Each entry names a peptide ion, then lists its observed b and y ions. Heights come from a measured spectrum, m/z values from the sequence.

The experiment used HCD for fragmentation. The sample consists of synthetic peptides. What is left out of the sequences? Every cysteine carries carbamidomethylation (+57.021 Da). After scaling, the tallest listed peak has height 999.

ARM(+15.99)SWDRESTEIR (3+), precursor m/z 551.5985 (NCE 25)
175.1190 80 y1
228.1455 14 b2
288.2030 623 y2
382.1632 8 b6 2+
445.7382 243 y7 2+
460.2138 44 b7 2+
503.2516 23 y8 2+
518.2933 12 y4
524.7351 18 b8 2+
596.2913 24 y9 2+
605.3253 28 y5
618.7750 25 b10 2+
639.8073 41 y10 2+
683.2962 999 b11 2+
713.3250 74 y11 2+
734.3679 44 y6
739.8383 96 b12 2+
763.3192 80 b6

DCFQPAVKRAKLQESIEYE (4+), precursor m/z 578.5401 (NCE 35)
148.0604 999 y1
276.0649 491 b2
311.1237 224 y2
423.1333 98 b3
551.1918 27 b4
796.9358 26 y13 2+
836.4354 23 b14 2+
879.9514 79 b15 2+
936.4935 58 b16 2+
1001.0148 85 b17 2+

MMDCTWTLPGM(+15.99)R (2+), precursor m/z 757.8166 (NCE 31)
175.1190 126 y1
263.0883 168 b2
378.1152 264 b3
379.1758 77 y3
476.2286 999 y4
589.3126 283 y5
690.3604 521 y6
876.4396 462 y7
977.4873 231 y8
1137.5179 82 y9
1252.5449 182 y10

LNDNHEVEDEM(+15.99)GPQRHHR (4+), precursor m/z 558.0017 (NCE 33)
175.1190 241 y1
228.1343 99 b2
297.6352 11 b5 2+
312.1779 44 y2
362.1565 42 b6 2+
415.7282 15 y6 2+
444.2390 173 y7 2+
449.2368 61 y3
517.7567 204 y8 2+
582.2780 341 y9 2+
591.6009 217 y14 3+
594.2631 25 b5
629.6152 179 y15 3+
639.7914 271 y10 2+
667.9575 356 y16 3+
704.3127 358 y11 2+
705.9718 999 y17 3+
723.3057 70 b6
753.8470 419 y12 2+
818.3682 399 y13 2+
886.8977 129 y14 2+

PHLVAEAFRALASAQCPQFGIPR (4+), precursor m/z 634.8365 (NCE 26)
175.1190 40 y1
235.1190 246 b2
272.1717 362 y2
295.1765 28 y5 2+
348.2030 68 b3
359.2057 10 y6 2+
359.6978 10 b7 2+
385.2558 46 y3
407.7321 999 y7 2+
426.2435 9 b12 3+
433.2320 6 b8 2+
442.2773 472 y4
447.2714 69 b4
455.2542 32 b13 3+
478.9333 44 b14 3+
487.7475 221 y8 2+
511.2825 17 b9 2+
518.3085 41 b5
521.6194 62 b15 3+
546.8011 40 b10 2+
551.7767 25 y9 2+
574.9630 213 b16 3+
587.2953 9 y10 2+
589.3456 487 y5
603.3431 147 b11 2+
607.3139 30 b17 3+
638.8617 257 b12 2+
647.3511 39 b6
650.0001 25 b18 3+
682.3777 339 b13 2+
699.0229 60 b19 3+
717.4042 109 y6
717.8962 225 b14 2+
718.0301 22 b20 3+
718.3882 249 b7
781.9255 594 b15 2+
814.4570 930 y7
861.9409 316 b16 2+
865.4567 17 b8
974.4877 151 y8
974.4965 151 b18 2+
1076.5415 31 b20 2+
1205.6790 23 b11
1276.7161 22 b12
1434.7852 16 b14
1562.8438 10 b15

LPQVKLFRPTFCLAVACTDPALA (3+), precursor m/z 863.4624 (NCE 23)
203.1390 181 y2
211.1441 41 b2
339.2027 23 b3
371.2289 231 y4
438.2711 56 b4
800.9553 66 b13 2+
818.3713 42 y8
836.4738 146 b14 2+
886.0080 433 b15 2+
921.5266 311 b16 2+
982.6196 34 b8
1001.5419 106 b17 2+
1052.0657 110 b18 2+
1101.5609 80 y11
1109.5792 999 b19 2+
1158.1056 25 b20 2+
1193.6241 523 b21 2+

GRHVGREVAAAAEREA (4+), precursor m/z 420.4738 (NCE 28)
176.0980 8 b3 2+
214.1299 17 b2
264.8123 50 b7 3+
288.1428 43 y5 2+
297.8351 67 b8 3+
321.5141 257 b9 3+
323.6614 41 y6 2+
345.1932 291 b10 3+
351.1888 34 b3
368.8722 71 b11 3+
375.1987 98 y3
392.5513 12 b12 3+
396.7148 61 b7 2+
446.2490 231 b8 2+
481.7676 758 b9 2+
487.5992 17 b14 3+
504.2412 259 y4
507.2786 245 b5
517.2861 999 b10 2+
530.6133 349 b15 3+
552.8047 483 b11 2+
575.2784 628 y5
588.3232 39 b12 2+
615.3153 41 y12 2+
646.3155 344 y6
664.8495 16 y13 2+
717.3526 76 y7

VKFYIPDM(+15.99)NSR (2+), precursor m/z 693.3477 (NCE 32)
175.1190 41 y1
228.1707 345 b2
262.1510 11 y2
368.1581 46 y6 2+
375.2391 240 b3
376.1939 17 y3
424.7002 16 y7 2+
523.2293 143 y4
538.3024 76 b4
638.2562 20 y5
643.8135 98 y10 2+
651.3865 93 b5
735.3090 999 y6
848.3931 214 y7
1011.4564 276 y8
1158.5248 386 y9

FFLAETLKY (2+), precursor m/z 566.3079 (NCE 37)
182.0812 124 y1
295.1441 999 b2
310.1761 995 y2
408.2282 138 b3
423.2602 193 y3
479.2653 24 b4
524.3079 212 y4
653.3505 165 y5
724.3876 407 y6
837.4716 449 y7
984.5400 105 y8

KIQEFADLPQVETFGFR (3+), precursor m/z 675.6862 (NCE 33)
175.1190 154 y1
242.1863 19 b2
263.6423 19 y4 2+
322.1874 48 y2
359.2001 17 b6 2+
370.2449 87 b3
379.2088 219 y3
416.7136 22 b7 2+
473.2556 19 b8 2+
492.2509 17 y8 2+
499.2875 84 b4
521.7820 33 b9 2+
526.2772 258 y4
540.7773 620 y9 2+
597.3193 23 y10 2+
627.3250 604 y5
635.3455 34 b11 2+
646.3559 107 b5
717.3930 135 b6
756.3675 950 y6
832.4199 758 b7
855.4359 999 y7
945.5040 788 b8
983.4945 342 y8
1080.5472 384 y9
1170.6154 115 b10

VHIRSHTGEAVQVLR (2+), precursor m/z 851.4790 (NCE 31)
175.1190 999 y1
237.1346 573 b2
350.2187 257 b3
506.3198 313 b4
509.2649 164 b9 2+
594.3176 206 b11 2+
658.3469 705 b12 2+
685.4355 472 y6
707.8811 232 b13 2+
733.4153 171 y13 2+
764.4232 222 b14 2+
871.4996 181 y8
1017.5225 398 b9
1109.6062 250 y10
1196.6382 493 y11
1527.8390 315 b14

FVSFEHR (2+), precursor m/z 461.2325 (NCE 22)
175.1190 20 y1
247.1441 258 b2
294.6481 4 y4 2+
312.1779 56 y2
334.1761 38 b3
338.1641 198 y5 2+
387.6983 89 y6 2+
441.2205 42 y3
588.2889 87 y4
610.2871 2 b5
675.3209 999 y5
747.3461 10 b6
774.3893 52 y6